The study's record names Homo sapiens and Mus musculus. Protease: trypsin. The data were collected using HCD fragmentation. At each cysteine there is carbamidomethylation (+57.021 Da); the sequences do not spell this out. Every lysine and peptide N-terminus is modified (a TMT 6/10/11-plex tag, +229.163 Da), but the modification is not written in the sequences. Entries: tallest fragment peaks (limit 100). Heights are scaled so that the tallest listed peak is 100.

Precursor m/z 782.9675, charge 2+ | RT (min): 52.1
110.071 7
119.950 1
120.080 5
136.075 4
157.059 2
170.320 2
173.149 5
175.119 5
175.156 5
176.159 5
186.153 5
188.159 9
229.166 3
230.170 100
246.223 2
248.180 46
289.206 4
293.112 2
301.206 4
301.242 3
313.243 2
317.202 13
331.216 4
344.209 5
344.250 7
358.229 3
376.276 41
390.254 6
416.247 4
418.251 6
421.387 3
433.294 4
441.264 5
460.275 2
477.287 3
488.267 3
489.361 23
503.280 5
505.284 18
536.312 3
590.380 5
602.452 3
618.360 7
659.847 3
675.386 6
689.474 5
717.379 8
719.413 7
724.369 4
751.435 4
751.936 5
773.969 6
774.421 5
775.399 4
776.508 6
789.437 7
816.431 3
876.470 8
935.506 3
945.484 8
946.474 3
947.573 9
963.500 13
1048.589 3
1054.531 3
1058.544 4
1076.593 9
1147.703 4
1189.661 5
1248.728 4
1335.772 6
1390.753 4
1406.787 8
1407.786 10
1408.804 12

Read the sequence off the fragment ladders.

The precursor is at m/z 782.9675, its charge is 2+, and its neutral mass is 1563.920 Da.

y ladder, read from the C-terminal end, beginning with water plus a proton (19.018):
y1 376.276: +357.258 = K(+229.16)
y2 489.361: +113.085 = L/I
y3 602.452: +113.091 = L/I
y4 689.474: +87.022 = S
y5 776.508: +87.034 = S
y7 947.573: +171.065 = maybe G + N; order not shown
y9 1147.703: +200.130 = maybe L/I + S, or T + V; order not shown
From: last y ion; to: whole peptide (MH+); difference: 417.22 = maybe G + M, or S + T, after taking off the terminal +229.16; order not shown

b-ion ladder, read starting at the N-terminus, from a single proton (1.007):
b1 317.202: +316.195 = S with the terminal +229.16
b2 418.251: +101.049 = T
b3 505.284: +87.033 = S
b4 618.360: +113.076 = L/I
b5 675.386: +57.026 = G
b6 789.437: +114.051 = N
b7 876.470: +87.033 = S
b8 963.500: +87.030 = S
b9 1076.593: +113.093 = L/I
b10 1189.661: +113.068 = L/I
Between the last b ion and the whole peptide (MH+ - H2O): 357.26 = K(+229.16)

STSLGNSSILK matches; calculated mass 1563.924 Da. The ladders do not distinguish L from I.

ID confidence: very strong, 99%
Explained peaks:
230.170 whole tag
289.206 a1
317.202 b1
376.276 y1
390.254 a2
418.251 b2
477.287 a3
489.361 y2
505.284 b3
602.452 y3
618.360 b4
675.386 b5
689.474 y4
773.969 p-H2O++
776.508 y5
789.437 b6
876.470 b7
935.506 a8
945.484 b8-H2O
946.474 b8-NH3
947.573 y7
963.500 b8
1048.589 a9
1076.593 b9
1147.703 y9
1189.661 b10
1248.728 y10